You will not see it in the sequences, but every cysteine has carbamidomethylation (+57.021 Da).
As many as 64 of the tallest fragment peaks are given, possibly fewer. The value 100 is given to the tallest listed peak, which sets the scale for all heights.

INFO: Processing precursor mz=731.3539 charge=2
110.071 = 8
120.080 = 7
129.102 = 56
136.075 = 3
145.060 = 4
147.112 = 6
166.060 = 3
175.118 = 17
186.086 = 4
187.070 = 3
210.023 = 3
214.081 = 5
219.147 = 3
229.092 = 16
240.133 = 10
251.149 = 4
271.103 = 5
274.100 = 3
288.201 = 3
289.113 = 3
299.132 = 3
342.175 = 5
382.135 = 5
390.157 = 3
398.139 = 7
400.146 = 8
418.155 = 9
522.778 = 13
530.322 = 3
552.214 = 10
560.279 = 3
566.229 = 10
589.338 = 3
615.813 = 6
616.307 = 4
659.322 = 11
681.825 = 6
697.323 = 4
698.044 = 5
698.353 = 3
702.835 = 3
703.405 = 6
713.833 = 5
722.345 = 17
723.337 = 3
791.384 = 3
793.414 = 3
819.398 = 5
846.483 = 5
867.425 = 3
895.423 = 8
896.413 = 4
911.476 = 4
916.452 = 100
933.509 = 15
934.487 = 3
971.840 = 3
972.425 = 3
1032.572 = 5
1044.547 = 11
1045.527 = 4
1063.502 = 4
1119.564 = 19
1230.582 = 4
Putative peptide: GSSGEKPCEEILR (prob. 99%)
Error: +0.2 ppm
Share of listed intensity explained: 45%
Bond coverage: 10 of 12
Order taken from the database: C8-E9, E10-I11
Interpreted peaks:
m/z 175.118: y1 +R
m/z 288.201: y2 +L
m/z 530.322: y4 +EI
m/z 819.398: y6 +CE
m/z 916.452: y7 +P
m/z 1044.547: y8 +K
m/z 522.778: y8^2+
m/z 615.813: y10^2+ +GE
m/z 659.322: y11^2+ +S
m/z 702.835: y12^2+ +S
m/z 145.060: b2 +GS
m/z 289.113: b4 +SG
m/z 418.155: b5 +E
m/z 214.081: b3-H2O
m/z 271.103: b4-H2O
m/z 400.146: b5-H2O
m/z 390.157: a5
m/z 722.345: precursor-H2O^2+
m/z 187.070: int(GE)
m/z 274.100: int(SGE)
m/z 616.307: y10^2+ isotope

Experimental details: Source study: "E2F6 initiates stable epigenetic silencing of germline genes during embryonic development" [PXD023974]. Origin (species): Mus musculus. The spectra were recorded on Q Exactive Plus.